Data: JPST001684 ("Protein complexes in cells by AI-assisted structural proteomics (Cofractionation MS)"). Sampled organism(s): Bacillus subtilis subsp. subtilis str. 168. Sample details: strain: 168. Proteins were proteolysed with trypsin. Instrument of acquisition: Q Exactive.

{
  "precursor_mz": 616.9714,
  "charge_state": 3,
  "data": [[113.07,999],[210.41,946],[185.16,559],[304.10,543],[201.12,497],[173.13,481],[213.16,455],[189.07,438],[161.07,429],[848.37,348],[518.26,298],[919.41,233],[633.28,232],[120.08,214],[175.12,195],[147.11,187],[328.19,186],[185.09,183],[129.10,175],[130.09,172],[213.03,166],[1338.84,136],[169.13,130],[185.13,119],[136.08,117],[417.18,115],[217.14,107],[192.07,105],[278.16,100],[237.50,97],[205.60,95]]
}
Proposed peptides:
1. GMDIVIVTTANTDE(+14.02)EAR, 0.45
2. GMDIVIVTTANTDEE(+14.02)AR, 0.45
From protein: Large ribosomal subunit protein uL5 (rplE, P12877)
Position in protein: 151-167
Organism: Bacillus subtilis
Neutral mass: 1847.892 Da
Peak identities (top candidate):
175.12	y1
518.26	y4
633.28	y5
848.37	y7
919.41	y8
189.07	b2
304.10	b3
417.18	b4
161.07	a2
328.19	int. DIV